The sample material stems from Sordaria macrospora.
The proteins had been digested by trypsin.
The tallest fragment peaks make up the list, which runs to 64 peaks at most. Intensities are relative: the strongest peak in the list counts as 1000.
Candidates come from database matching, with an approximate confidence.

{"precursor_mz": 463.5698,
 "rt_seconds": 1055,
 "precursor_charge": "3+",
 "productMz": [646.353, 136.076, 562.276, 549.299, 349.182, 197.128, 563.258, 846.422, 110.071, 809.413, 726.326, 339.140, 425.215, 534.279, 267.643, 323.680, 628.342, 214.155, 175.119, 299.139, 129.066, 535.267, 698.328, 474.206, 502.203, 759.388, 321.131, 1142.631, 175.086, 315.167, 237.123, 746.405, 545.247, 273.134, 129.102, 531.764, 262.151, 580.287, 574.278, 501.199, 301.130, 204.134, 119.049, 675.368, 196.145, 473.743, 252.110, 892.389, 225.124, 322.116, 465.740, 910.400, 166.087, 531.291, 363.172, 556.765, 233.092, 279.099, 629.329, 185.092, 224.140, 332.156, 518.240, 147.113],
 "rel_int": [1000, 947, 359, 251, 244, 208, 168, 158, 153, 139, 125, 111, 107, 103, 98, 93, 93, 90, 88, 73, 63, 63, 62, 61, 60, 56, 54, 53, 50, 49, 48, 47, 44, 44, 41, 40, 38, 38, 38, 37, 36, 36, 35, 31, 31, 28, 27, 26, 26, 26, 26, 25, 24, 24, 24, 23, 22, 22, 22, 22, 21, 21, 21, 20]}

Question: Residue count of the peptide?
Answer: Peptide length = 12 residues.

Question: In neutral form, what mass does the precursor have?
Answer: 1387.688 Da; that is (m/z − 1.00728) times 3.

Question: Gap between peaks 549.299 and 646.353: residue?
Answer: The difference is 97.054, which corresponds to proline (P), residue mass 97.053.

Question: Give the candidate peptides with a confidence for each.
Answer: {"QISNHYPSLSSR": "firm"}

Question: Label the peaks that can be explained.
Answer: 175.119 [y1 +R]; 262.151 [y2 +S]; 349.182 [y3 +S]; 549.299 [y5 +SL]; 646.353 [y6 +P]; 323.680 [y6++]; 809.413 [y7 +Y]; 473.743 [y8++ +H]; 574.278 [y10++ +SN]; 580.287 [b5]; 332.156 [y3-NH3]; 531.291 [y5-H2O]; 628.342 [y6-H2O]; 629.329 [y6-NH3]; 315.167 [y6-NH3++]; 224.140 [b2-H2O]; 225.124 [b2-NH3]; 425.215 [b4-H2O]; 562.276 [b5-H2O]; 563.258 [b5-NH3]; 726.326 [b6-NH3]; 363.172 [b6-H2O++]; 910.400 [b8-NH3]; 214.155 [a2]; 185.092 [int PS]; 252.110 [int NH]; 273.134 [int HY-CO]; 301.130 [int HY]; 321.131 [int SNH-H2O]; 339.140 [int SNH]; 502.203 [int SNHY]; 110.071 [immonium H]; 136.076 [immonium Y]